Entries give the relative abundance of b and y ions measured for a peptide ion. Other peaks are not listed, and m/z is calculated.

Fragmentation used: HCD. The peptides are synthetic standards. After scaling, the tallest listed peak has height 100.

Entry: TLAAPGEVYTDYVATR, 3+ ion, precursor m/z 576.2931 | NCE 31
175.1190	19	y1
215.1390	100	b2
276.1666	5	y2
286.1761	71	b3
305.1714	2	y5^2
347.2037	74	y3
357.2133	30	b4
446.2722	75	y4
511.2875	7	b6
609.3355	92	y5
640.3301	49	b7
685.8329	52	y12^2
724.3624	80	y6
739.3985	35	b8
825.4101	97	y7
902.4618	6	b9
988.4734	72	y8
1087.5419	13	y9
1118.5364	4	b11
1216.5845	5	y10
1273.6060	9	y11

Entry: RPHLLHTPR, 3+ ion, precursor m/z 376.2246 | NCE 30
175.1190	64	y1
196.1137	15	b3^2
252.6557	26	b4^2
254.1611	35	b2
255.6428	54	y4^2
272.1717	58	y2
373.2194	77	y3
391.2201	100	b3
437.2563	6	y7^2
485.7827	5	y8^2
504.3041	57	b4
510.2783	82	y4
617.3882	48	b5
623.3624	41	y5
736.4464	6	y6

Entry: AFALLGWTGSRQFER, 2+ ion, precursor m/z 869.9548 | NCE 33
175.1190	59	y1
219.1128	40	b2
290.1499	100	b3
304.1616	4	y2
403.2340	36	b4
440.2252	2	y7^2
451.2299	6	y3
490.7491	1	y8^2
516.3181	7	b5
573.3395	6	b6
579.2885	13	y4
583.7887	6	y9^2
612.2994	10	y10^2
668.8415	13	y11^2
725.3835	11	y12^2
759.4188	4	b7
760.9020	14	y13^2
834.4363	5	y14^2
860.4665	2	b8
879.4431	5	y7
980.4908	5	y8
1160.6211	6	b11
1166.5702	3	y9
1223.5916	13	y10
1336.6757	7	y11
1564.7906	23	b14

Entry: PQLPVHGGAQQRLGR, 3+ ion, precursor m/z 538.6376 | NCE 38
175.1190	8	y1
226.1186	67	b2
232.1404	2	y2
339.2027	10	b3
345.2245	3	y3
436.2554	1	b4
443.2543	3	y8^2
471.7650	14	y9^2
540.2945	39	y10^2
589.8287	12	y11^2
638.3551	100	y12^2
694.8971	28	y13^2
729.4042	2	b7
758.9264	7	y14^2
786.4257	4	b8
828.4799	1	y7
885.5013	2	y8
942.5228	5	y9
1079.5817	2	y10

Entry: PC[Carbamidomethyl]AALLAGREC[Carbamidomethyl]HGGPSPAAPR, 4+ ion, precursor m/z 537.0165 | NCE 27
175.1190	3	y1
256.1530	38	y5^2
258.0907	28	b2
272.1717	5	y2
329.1278	7	b3
343.2088	7	y3
348.1954	35	y7^2
376.7061	5	y8^2
400.1649	5	b4
405.2169	7	y9^2
414.2459	13	y4
446.2131	13	b12^3
465.2203	28	b13^3
473.7463	3	y10^2
484.2274	73	b14^3
507.2443	7	y15^3
511.2987	100	y5
513.2490	9	b5
516.5784	6	b15^3
520.2713	6	b10^2
544.9390	5	y16^3
545.5891	77	b16^3
553.7617	7	y11^2
577.9400	3	b17^3
582.6337	8	y17^3
598.3307	20	y6
600.2866	8	b11^2
601.6190	8	b18^3
606.3127	22	y18^3
625.2980	5	b19^3
626.3331	4	b6
629.9917	84	y19^3
668.8161	24	b12^2
683.3353	83	y20^3
695.3835	25	y7
697.3268	10	b13^2
724.8442	7	y14^2
725.8375	34	b14^2
752.4050	12	y8
760.3628	15	y15^2
809.4265	13	y9
816.9048	9	y16^2
817.8799	10	b16^2
873.4468	4	y17^2
908.9654	3	y18^2
1199.5659	2	b11

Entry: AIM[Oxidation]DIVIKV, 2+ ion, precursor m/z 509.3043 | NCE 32
118.0863	7	y1
185.1284	48	b2
246.1812	88	y2
332.1638	21	b3
359.2653	30	y3
417.2437	11	y7^2
447.1908	28	b4
458.3337	24	y4
473.7857	14	y8^2
560.2748	28	b5
571.4178	14	y5
659.3433	19	b6
686.4447	36	y6
772.4274	3	b7
833.4801	100	y7
946.5641	3	y8

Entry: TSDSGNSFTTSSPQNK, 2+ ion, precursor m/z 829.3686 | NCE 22
261.1557	26	y2
304.1139	23	b3
391.1460	22	b4
486.2671	100	y4
562.2103	23	b6
573.2991	50	y5
634.2993	25	y12^2
660.3311	44	y6
735.3288	36	y14^2
761.3788	59	y7
862.4265	61	y8
1009.4949	42	y9
1096.5270	51	y10
1267.5913	28	y12